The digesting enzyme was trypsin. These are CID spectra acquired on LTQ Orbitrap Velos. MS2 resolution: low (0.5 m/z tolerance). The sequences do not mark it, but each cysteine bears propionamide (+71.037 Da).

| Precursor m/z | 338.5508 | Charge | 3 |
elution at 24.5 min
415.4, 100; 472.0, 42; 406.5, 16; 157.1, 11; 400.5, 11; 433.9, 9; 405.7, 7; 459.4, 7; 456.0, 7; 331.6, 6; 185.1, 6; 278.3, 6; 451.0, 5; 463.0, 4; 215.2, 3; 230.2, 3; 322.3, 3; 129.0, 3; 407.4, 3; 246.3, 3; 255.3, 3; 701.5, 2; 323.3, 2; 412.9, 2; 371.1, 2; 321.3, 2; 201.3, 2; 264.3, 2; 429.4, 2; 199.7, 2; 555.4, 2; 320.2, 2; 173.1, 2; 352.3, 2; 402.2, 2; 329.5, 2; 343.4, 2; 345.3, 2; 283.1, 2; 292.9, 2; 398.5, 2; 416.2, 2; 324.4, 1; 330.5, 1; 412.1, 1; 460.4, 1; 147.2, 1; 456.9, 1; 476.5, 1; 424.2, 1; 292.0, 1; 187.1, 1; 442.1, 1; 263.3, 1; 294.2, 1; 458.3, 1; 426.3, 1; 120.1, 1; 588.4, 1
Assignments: y_2 246.3 | y_5 459.4 | y_5^2+ 230.2 | y_7 701.5 | y_8^2+ 415.4 | y_9^2+ 472.0 | b_2 185.1 | b_5 555.4 | b_5^2+ 278.3 | y_8-H2O^2+ 406.5 | a_2 or b_3^2+ 157.1 | y_5 M+1 460.4
Peptide: ALKIEGGVVK
Match confidence: secure
Calculated monoisotopic mass: 1012.6281 Da
Mass error: +2.5 ppm
Bond coverage: 5 of 9
Neutral mass: 1012.631 Da